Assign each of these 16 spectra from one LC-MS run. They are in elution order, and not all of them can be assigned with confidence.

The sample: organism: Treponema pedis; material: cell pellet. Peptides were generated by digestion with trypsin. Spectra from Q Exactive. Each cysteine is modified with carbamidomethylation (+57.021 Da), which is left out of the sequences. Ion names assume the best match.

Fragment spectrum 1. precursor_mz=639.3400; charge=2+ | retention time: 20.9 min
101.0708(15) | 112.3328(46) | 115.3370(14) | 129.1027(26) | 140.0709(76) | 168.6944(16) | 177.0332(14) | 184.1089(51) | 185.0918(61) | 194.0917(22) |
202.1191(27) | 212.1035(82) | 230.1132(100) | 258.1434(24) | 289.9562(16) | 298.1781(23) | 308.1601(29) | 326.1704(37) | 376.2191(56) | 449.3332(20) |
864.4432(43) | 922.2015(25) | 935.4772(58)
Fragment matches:
* 376.2191 = y3
* 864.4432 = y8
* 935.4772 = y9
* 230.1132 = b2
* 129.1027 = y1-H2O
* 258.1434 = y2-NH3
* 212.1035 = b2-H2O
* 326.1704 = b3-NH3
* 101.0708 = a1
* 202.1191 = a2
Best candidate: QTIATSNSVTQK (90%)
Residues the ladder does not order: Q1-T2, T5-V9, T10-K12

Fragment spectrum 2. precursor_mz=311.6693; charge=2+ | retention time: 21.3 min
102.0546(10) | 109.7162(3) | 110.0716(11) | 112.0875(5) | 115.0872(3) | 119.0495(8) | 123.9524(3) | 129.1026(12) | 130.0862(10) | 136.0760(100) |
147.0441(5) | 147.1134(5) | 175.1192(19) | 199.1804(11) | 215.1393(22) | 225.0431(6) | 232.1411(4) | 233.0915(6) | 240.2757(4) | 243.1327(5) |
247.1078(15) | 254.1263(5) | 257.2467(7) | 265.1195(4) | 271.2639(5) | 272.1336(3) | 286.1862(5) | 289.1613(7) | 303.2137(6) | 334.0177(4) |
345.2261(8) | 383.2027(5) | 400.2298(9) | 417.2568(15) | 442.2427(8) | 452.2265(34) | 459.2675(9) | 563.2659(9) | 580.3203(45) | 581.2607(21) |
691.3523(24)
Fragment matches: none made
Best candidate: not identified

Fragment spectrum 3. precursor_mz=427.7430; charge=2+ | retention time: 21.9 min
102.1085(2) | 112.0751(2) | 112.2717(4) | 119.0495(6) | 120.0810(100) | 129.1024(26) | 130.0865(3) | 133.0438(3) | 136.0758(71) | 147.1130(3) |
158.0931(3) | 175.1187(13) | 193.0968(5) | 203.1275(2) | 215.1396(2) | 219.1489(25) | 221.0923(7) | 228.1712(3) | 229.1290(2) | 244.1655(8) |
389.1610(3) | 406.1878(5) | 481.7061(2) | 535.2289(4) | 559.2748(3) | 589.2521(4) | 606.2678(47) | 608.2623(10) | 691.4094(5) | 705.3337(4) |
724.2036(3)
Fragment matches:
* 147.1130 = y1
* 244.1655 = y2
* 691.4094 = y6
* 221.0923 = b2
* 129.1024 = y1-H2O
* 130.0865 = y1-NH3
* 193.0968 = a2
* 136.0758 = immonium Y
Best candidate: YGYVKPK (70%); else something unlisted (30%)
Apparently also in the isolation window: FVAECAR/2 at m/z 426.71, with y1 175.1187, y3 406.1878, y4 535.2289, y5 606.2678, y6 705.3337

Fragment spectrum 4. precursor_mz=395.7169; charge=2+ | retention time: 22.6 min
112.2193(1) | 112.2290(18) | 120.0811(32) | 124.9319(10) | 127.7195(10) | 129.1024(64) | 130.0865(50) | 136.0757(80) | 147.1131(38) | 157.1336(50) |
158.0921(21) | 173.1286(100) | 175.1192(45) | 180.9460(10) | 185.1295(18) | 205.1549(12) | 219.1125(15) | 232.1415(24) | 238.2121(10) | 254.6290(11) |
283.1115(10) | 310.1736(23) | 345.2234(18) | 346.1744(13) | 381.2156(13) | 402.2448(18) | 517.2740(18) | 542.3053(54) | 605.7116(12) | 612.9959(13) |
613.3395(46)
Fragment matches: none made
Best candidate: no peptide assigned

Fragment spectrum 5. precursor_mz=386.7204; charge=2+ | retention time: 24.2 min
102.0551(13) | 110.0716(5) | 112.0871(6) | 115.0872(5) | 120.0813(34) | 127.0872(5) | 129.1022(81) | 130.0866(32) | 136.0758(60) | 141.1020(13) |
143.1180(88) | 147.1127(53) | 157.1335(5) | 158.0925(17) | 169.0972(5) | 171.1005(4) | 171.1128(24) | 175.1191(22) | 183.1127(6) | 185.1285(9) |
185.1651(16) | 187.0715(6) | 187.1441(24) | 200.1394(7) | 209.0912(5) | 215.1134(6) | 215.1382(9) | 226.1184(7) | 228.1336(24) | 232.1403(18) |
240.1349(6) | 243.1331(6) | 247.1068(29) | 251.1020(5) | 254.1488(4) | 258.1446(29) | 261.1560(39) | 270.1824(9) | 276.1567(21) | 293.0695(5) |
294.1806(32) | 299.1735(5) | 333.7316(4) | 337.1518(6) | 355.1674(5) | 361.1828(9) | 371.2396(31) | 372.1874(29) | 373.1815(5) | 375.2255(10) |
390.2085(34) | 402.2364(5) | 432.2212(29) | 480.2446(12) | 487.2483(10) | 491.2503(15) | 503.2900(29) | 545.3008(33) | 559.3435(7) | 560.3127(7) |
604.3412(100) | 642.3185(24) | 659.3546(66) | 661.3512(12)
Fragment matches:
* 175.1191 = y1
* 232.1403 = y2
* 361.1828 = y3
* 432.2212 = y4
* 545.3008 = y5
* 659.3546 = y6
* 228.1336 = b2
* 158.0925 = y1-NH3
* 215.1134 = y2-NH3
* 642.3185 = y6-NH3
* 200.1394 = a2
* 102.0551 = immonium E
* 112.0871 = immonium R-NH3
Best candidate: INLAEGR (95%)
Residues the ladder does not order: none

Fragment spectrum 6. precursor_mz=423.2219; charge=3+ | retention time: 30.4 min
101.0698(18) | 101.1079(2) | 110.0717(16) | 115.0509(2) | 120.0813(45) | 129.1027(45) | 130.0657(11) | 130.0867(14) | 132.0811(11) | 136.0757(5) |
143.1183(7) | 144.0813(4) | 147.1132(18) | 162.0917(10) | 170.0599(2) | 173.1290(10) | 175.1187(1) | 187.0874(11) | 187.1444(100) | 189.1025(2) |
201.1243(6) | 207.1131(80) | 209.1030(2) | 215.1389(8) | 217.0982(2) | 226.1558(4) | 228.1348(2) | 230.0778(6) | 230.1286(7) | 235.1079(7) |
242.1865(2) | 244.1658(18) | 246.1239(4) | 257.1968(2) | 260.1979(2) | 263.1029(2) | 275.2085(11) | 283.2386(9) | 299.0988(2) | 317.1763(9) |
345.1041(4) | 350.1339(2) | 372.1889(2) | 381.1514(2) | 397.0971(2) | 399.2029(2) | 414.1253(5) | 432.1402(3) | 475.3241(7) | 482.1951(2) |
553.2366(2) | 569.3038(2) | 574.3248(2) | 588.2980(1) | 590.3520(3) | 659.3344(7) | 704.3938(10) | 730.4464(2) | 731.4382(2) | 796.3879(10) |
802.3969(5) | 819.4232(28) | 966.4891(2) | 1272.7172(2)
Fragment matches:
* 147.1132 = y1
* 275.2085 = y2
* 475.3241 = y4
* 590.3520 = y5
* 704.3938 = y6
* 819.4232 = y7
* 966.4891 = y8
* 215.1389 = b2
* 129.1027 = y1-H2O
* 130.0867 = y1-NH3
* 257.1968 = y2-H2O
* 802.3969 = y7-NH3
* 187.1444 = a2
* 173.1290 = LS-CO internal
* 201.1243 = LS internal
* 207.1131 = SF-CO internal
* 217.0982 = SF-H2O internal
* 230.0778 = DN internal
* 235.1079 = SF internal
* 242.1865 = LK internal
* 263.1029 = FD internal
* 345.1041 = DND internal
* 350.1339 = SFD internal
* 432.1402 = DNDS internal
* 101.1079 = immonium K
* 120.0813 = immonium F
Best candidate: TLSFDNDSLKK (98%)
Residues the ladder does not order: T1-L2, S8-L9

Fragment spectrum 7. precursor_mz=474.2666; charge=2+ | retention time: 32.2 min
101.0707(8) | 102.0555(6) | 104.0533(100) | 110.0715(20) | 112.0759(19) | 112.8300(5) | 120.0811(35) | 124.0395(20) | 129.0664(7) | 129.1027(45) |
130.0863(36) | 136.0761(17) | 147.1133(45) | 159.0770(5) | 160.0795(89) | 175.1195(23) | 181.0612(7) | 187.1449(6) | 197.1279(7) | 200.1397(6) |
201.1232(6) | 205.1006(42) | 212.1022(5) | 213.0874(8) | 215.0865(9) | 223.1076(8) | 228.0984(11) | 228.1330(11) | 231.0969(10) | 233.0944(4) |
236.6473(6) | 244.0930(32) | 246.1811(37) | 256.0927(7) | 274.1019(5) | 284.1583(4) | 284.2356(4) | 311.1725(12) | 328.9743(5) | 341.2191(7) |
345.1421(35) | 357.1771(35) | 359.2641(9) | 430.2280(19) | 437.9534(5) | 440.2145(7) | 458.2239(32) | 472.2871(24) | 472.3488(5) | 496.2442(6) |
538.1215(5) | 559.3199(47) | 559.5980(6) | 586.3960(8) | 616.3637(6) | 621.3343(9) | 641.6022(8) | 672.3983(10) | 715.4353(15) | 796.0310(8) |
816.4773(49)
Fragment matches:
* 147.1133 = y1
* 246.1811 = y2
* 359.2641 = y3
* 472.3488 = y4
* 586.3960 = y5
* 715.4353 = y6
* 816.4773 = y7
* 233.0944 = b2
* 129.1027 = y1-H2O
* 130.0863 = y1-NH3
* 215.0865 = b2-H2O
* 205.1006 = a2
* 341.2191 = NLI internal
* 345.1421 = TEN internal
* 357.1771 = ENL internal
* 458.2239 = TENL internal
* 102.0555 = immonium E
* 104.0533 = immonium M
Best candidate: MTENLIVK (99%)
Residues the ladder does not order: none

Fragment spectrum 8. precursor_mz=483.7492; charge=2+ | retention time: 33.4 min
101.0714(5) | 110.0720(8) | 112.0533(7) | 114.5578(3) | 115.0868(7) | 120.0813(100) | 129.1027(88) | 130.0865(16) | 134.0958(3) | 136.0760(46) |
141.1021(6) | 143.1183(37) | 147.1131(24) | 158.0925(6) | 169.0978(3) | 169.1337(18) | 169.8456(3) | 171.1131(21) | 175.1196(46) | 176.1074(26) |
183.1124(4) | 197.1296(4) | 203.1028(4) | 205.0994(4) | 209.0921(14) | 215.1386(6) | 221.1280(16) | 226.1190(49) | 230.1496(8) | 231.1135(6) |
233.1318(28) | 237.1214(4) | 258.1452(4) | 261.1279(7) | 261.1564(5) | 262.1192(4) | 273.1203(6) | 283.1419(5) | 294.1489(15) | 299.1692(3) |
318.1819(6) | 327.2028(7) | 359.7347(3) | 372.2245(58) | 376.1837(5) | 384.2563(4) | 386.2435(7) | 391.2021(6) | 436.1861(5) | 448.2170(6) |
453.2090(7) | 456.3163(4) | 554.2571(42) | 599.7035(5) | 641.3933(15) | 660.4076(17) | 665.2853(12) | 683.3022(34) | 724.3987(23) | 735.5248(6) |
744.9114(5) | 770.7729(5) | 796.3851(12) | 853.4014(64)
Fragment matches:
* 175.1196 = y1
* 453.2090 = y3
* 554.2571 = y4
* 683.3022 = y5
* 796.3851 = y6
* 853.4014 = y7
* 171.1131 = b2
* 158.0925 = y1-NH3
* 273.1203 = y2-NH3
* 436.1861 = y3-NH3
* 665.2853 = y5-H2O
* 143.1183 = a2
* 136.0760 = immonium Y
Best candidate: LGLETYDR (90%)
Residues the ladder does not order: Y6-D7

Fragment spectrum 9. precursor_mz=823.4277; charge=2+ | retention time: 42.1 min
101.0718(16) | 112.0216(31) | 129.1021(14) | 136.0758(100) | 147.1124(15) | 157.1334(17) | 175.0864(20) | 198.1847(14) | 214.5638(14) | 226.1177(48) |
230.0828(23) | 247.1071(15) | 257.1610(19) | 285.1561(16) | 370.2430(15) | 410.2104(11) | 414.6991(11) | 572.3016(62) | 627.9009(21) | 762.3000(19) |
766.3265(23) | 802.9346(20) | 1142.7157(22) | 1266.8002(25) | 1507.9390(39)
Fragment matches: none made
Best candidate: none found

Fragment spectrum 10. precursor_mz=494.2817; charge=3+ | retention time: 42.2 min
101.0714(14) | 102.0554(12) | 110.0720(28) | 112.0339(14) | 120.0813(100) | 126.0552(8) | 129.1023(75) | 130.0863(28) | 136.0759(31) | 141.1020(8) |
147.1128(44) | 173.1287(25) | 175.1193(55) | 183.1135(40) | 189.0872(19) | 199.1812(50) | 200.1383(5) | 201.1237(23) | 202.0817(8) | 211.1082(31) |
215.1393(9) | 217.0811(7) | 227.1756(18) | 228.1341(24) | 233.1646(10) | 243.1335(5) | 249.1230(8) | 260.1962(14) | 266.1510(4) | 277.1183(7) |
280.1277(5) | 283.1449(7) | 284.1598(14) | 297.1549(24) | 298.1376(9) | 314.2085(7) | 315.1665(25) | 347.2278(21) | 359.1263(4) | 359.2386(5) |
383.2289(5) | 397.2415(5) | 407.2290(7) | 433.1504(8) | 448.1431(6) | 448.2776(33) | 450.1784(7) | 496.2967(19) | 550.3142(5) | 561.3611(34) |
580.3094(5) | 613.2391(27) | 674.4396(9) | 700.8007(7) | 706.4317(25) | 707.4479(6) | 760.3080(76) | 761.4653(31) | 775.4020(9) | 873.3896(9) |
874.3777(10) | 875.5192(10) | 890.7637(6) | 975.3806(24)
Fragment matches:
* 175.1193 = y1
* 359.2386 = y3
* 496.2967 = y4
* 706.4317 = y6
* 775.4020 = b6
* 315.1665 = b5-H2O(2+)
* 101.0714 = immonium Q
* 102.0554 = immonium E
* 110.0720 = immonium H
* 120.0813 = immonium F
Best candidate: KLEFEQPLHAIR (50%); else something unlisted (50%)
Apparently also in the isolation window: LNSLLTSIK/2 at m/z 494.81, with y1 147.1128, b2 228.1341, y2 260.1962, y3 347.2278, y4 448.2776, y5 561.3611, y6 674.4396, y8 875.5192

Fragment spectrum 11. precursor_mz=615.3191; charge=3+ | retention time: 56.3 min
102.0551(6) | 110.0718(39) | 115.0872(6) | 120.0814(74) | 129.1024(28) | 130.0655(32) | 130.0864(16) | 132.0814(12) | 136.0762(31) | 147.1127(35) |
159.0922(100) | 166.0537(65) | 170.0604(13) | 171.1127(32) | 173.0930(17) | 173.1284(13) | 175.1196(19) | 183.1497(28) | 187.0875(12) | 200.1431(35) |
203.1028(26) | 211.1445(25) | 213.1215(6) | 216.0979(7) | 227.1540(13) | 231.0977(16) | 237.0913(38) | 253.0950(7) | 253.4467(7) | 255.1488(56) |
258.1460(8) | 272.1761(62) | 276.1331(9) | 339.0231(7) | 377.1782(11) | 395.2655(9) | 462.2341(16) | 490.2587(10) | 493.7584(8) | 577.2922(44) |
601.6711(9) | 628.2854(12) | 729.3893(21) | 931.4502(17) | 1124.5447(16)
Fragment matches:
* 175.1196 = y1
* 377.1782 = y3
* 490.2587 = y4
* 577.2922 = y5
* 1124.5447 = y10
* 171.1127 = b2
* 110.0718 = immonium H
* 120.0814 = immonium F
Best candidate: LGAPLMHDTAFISLSDR (85%); else something unlisted (15%)
Residues the ladder does not order: L1-G2, A3-H7, D8-I12, S15-D16

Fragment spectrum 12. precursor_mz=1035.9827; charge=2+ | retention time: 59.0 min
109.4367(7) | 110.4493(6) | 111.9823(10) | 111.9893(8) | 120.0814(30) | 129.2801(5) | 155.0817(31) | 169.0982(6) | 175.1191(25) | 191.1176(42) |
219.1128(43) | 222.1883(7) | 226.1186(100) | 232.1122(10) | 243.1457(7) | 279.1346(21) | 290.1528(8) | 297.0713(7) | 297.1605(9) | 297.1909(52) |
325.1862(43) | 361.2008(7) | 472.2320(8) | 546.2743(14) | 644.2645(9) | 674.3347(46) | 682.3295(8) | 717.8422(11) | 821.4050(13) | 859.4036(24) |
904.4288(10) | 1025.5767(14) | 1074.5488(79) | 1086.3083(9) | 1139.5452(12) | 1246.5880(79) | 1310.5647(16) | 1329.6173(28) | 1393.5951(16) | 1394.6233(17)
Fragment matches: none made
Best candidate: no peptide assigned

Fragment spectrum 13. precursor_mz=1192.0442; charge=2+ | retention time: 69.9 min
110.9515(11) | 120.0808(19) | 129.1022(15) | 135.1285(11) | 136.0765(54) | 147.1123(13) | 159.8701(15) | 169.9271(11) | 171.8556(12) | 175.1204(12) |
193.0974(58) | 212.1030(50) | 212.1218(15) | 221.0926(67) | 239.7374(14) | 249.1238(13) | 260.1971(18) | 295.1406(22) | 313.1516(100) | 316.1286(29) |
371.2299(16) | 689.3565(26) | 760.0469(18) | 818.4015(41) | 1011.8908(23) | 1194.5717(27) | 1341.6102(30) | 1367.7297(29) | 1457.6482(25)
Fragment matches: none made
Best candidate: unknown

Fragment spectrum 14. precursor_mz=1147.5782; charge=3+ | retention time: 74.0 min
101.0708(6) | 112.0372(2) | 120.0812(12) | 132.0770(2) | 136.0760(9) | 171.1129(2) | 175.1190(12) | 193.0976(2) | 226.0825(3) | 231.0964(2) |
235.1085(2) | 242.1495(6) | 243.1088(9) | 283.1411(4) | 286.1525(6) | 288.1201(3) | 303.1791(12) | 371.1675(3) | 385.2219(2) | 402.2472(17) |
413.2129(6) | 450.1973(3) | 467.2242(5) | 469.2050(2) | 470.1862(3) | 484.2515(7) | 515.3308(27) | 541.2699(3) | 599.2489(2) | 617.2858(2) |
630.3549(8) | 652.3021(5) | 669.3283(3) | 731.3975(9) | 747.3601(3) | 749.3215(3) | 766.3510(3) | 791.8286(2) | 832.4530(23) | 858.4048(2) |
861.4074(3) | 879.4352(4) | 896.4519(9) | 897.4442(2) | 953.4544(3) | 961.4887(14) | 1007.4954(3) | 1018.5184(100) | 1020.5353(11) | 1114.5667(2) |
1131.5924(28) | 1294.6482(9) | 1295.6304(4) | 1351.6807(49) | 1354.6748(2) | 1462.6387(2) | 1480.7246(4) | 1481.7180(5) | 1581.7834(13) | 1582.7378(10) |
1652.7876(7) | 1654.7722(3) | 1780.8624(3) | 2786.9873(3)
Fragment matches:
* 175.1190 = y1
* 402.2472 = y7(2+)
* 242.1495 = b2
* 630.3549 = b6
* 1131.5924 = b10
* 1294.6482 = b11
* 1351.6807 = b12
* 1114.5667 = b10-NH3
* 1480.7246 = b13-H2O
* 1481.7180 = b13-NH3
* 101.0708 = a1
* 120.0812 = immonium F
* 136.0760 = immonium Y
Best candidate: QITTVSQHHVYGFYWCICLPFTLGLPFR (40%); else something unlisted (60%)

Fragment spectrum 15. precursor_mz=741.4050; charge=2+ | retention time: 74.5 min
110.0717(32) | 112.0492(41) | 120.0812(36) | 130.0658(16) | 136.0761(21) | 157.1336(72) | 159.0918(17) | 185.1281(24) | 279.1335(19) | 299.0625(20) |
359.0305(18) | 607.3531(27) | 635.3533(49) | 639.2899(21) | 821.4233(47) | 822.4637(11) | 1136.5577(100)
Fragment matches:
* 185.1281 = b2
* 635.3533 = b6
* 821.4233 = b7
* 1136.5577 = b10
* 157.1336 = a2
* 607.3531 = a6
* 110.0717 = immonium H
* 159.0918 = immonium W
Best candidate: ALAELHWISDILT (55%); else something unlisted (45%)

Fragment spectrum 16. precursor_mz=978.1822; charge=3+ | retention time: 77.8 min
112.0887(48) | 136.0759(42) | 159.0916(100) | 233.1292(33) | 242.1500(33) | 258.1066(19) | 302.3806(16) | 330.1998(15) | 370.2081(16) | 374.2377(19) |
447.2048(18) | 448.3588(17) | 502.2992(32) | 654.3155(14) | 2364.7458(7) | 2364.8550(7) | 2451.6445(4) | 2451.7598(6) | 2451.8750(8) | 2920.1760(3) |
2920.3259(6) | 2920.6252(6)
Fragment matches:
* 374.2377 = y4
* 502.2992 = y6
* 242.1500 = b2
* 370.2081 = b3
* 654.3155 = b6-NH3
* 258.1066 = QE internal
* 447.2048 = PYW internal
* 136.0759 = immonium Y
* 159.0916 = immonium W
Best candidate: LQQETAVSLSLNPYWITAANVMGAGIGK (60%); else something unlisted (40%)